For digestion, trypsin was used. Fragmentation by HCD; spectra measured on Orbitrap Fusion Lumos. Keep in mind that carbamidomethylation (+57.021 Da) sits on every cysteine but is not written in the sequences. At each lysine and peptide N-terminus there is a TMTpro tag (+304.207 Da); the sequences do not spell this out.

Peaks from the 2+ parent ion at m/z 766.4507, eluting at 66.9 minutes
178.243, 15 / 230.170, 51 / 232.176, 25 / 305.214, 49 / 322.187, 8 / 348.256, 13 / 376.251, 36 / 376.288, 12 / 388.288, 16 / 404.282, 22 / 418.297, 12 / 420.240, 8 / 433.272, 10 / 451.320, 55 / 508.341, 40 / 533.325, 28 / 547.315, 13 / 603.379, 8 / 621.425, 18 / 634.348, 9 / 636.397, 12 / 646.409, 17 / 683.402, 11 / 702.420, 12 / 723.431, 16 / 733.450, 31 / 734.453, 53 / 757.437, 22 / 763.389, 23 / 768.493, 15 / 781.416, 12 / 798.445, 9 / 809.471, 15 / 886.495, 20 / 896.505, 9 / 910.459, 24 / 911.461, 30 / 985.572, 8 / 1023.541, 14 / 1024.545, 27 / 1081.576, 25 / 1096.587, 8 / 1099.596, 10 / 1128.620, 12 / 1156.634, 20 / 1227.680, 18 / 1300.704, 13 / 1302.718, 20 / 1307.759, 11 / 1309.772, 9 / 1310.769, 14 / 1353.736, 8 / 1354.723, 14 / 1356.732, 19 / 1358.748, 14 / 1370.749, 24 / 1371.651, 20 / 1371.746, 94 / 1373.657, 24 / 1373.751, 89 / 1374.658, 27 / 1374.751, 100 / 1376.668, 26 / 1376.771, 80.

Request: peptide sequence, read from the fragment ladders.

The 2+ precursor ion, m/z 766.4507, has neutral mass 1530.887 Da.

The y-ion series, read from the C-terminus, with a start of 19.018 (water plus a proton):
y1 451.320: +432.302 = K(+304.21)
y3 636.397: +185.077 = a gap that may be A + N, or G + Q (this step gives no order)
y4 723.431: +87.034 = S
y5 886.495: +163.064 = Y
y7 1128.620: +242.125 = a gap that may be E + L/I (this step gives no order)
MH+ minus the last y ion: 403.27 = V with the terminal +304.21

b ladder (N-terminus first), start = proton (1.007):
b1 404.282: +403.275 = V with the terminal +304.21
b2 533.325: +129.043 = E
b3 646.409: +113.084 = L/I
b4 809.471: +163.062 = Y
b5 896.505: +87.034 = S
b7 1081.576: +185.071 = a gap that may be A + N, or G + Q (this step gives no order)
What is left from the last b ion to MH+ less water: 432.31 = K(+304.21)

What the steps support is VELYS[gap 185.071]K; they leave the rest open. L = Leu or Ile.

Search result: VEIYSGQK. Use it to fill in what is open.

Gap 185.071 -> GQ (185.080)
Total: 1530.890 Da calculated, 1530.887 Da from the precursor.

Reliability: very high
Fragment annotation:
mz,ion
305.214,whole tag
376.288,a1
404.282,b1
451.320,y1
533.325,b2
636.397,y3
646.409,b3
723.431,y4
809.471,b4
886.495,y5
896.505,b5
1081.576,b7
1128.620,y7